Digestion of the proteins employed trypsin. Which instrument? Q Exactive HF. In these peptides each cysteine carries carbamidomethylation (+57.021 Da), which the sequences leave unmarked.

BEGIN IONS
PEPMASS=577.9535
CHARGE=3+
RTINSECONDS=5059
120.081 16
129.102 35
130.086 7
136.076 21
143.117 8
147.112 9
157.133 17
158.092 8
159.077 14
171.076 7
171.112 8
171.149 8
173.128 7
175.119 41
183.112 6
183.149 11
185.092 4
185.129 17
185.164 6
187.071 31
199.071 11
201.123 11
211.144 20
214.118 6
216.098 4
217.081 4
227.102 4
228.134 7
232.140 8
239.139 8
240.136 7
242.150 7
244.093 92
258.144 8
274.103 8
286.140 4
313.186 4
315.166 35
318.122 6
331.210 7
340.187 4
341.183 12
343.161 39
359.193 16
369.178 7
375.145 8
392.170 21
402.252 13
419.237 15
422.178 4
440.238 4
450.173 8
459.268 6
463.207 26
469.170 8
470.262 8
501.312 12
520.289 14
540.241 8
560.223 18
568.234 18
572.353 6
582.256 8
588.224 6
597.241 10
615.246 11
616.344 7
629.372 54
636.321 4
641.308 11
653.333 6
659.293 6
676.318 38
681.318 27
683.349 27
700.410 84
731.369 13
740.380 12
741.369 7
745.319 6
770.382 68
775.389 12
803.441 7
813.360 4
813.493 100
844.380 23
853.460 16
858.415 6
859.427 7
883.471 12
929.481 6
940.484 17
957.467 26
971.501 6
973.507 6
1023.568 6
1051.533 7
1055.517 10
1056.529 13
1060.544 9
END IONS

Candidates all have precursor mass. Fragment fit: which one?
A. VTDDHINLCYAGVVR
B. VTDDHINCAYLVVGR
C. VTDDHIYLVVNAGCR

Candidate C, VTDDHIYLVVNAGCR.

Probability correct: 0.99
Peak annotations:
175.119 → y1
676.318 → y6
681.318 → b6
463.207 → y4
957.467 → b8
844.380 → b7
136.076 → immonium Y
392.170 → y3
560.223 → y5-NH3
568.234 → b5
1056.529 → b9
775.389 → y7
201.123 → b2
158.092 → y1-NH3
375.145 → y3-NH3
540.241 → a5
469.170 → internal TDDH
173.128 → a2
1051.533 → y9
318.122 → y2-NH3
659.293 → y6-NH3
183.112 → b2-H2O
313.186 → internal VVN